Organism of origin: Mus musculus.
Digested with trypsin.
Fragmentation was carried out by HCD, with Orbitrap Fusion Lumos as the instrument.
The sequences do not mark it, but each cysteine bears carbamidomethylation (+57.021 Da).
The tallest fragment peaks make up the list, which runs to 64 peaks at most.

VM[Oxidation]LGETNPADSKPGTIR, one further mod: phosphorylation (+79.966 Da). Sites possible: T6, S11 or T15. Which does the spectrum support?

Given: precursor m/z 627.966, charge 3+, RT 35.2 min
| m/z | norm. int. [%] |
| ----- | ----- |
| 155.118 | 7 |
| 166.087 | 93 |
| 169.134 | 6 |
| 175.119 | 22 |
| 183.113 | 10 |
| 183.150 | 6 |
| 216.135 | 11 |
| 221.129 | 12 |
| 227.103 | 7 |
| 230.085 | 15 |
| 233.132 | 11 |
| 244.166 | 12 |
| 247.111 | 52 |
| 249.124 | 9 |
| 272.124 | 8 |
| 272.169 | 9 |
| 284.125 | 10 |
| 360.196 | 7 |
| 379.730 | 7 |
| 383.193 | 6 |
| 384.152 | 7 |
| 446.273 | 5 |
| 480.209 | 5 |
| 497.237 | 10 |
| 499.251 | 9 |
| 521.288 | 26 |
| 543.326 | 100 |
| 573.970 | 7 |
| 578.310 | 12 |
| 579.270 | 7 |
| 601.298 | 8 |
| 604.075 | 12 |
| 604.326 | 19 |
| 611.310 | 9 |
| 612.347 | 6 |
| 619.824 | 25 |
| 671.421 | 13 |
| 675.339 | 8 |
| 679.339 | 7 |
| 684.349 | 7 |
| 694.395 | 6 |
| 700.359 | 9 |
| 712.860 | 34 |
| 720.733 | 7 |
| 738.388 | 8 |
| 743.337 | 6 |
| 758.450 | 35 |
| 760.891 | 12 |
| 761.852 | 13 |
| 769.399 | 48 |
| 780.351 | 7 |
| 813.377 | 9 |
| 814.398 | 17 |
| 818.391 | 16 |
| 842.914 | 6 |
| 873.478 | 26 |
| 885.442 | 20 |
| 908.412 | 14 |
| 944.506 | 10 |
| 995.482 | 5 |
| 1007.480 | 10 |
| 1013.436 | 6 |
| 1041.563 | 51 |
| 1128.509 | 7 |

The answer is T6, corresponding to VM[Oxidation]LGET[Phospho]NPADSKPGTIR. Fits T6, not S11: y7 at 758.450, y8 at 873.478 and y10 at 1041.563. The site that agrees with y5 at 543.326, y7 at 758.450 and y10 at 1041.563 is T6 and not T15.

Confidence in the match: very strong, 99%
Fragment annotation: 175.119 -> y1 | 183.113 -> b2-CH4SO | 216.135 -> internal SK | 247.111 -> b2 | 272.169 -> y5^2 | 284.125 -> internal PAD | 360.196 -> b3 | 379.730 -> y7^2 | 446.273 -> y4 | 499.251 -> internal PADSK | 521.288 -> y10^2 | 543.326 -> y5 | 578.310 -> y11^2 | 619.824 -> y12-H3PO4^2 | 671.421 -> y6 | 684.349 -> y13-H3PO4^2 | 712.860 -> y14-H3PO4^2 | 743.337 -> b7-H3PO4 | 758.450 -> y7 | 761.852 -> y14^2 | 769.399 -> y15-H3PO4^2 | 818.391 -> y15^2 | 842.914 -> y16-H3PO4^2 | 873.478 -> y8 | 1041.563 -> y10